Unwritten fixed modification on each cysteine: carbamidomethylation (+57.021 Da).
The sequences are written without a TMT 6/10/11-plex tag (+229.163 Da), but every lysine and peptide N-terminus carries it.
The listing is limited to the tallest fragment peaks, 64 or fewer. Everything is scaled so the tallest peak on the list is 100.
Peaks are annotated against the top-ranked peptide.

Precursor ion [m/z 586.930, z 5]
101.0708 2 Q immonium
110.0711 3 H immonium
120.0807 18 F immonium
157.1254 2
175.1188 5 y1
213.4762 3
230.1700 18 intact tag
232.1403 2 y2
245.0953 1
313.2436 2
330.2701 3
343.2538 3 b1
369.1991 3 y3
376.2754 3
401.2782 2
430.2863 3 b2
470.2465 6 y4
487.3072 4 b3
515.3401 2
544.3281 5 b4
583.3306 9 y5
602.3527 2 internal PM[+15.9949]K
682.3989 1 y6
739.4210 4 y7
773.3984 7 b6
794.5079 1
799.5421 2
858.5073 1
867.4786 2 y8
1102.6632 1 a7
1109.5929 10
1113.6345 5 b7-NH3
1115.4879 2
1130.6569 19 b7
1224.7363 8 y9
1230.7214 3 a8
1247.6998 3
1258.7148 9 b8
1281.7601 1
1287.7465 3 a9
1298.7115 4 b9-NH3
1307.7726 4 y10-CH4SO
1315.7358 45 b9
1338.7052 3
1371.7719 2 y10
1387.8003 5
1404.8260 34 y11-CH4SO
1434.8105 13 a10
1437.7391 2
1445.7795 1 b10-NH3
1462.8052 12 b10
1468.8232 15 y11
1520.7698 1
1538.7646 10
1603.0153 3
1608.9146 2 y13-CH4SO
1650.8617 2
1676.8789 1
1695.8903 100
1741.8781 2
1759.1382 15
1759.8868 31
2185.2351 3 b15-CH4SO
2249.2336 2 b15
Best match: ISGGNDKQGFPM[+15.9949]KQGVLTHGR
Certainty: firm, 99%
Other possibilities: none
Modifications: oxidation on M12
Molecular formula: C119[13C]12H215N34[15N]3O36S
Theoretical neutral mass: 2929.6165 Da
Intensity explained: 56%
Observed mass: 2929.614 Da
Order not shown by the fragments: N5-D6

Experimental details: Biological source: Homo sapiens. The sample: material: esophageal biopsy; multiplexed: Barrett's esophagus, paired adjacent normal and non-Barrett's control biopsies. Proteolysis was carried out with trypsin. Instrument: Q Exactive HF-X. These are deconvoluted peaks, so an ion of higher charge, the precursor included, can appear at its 1+ m/z.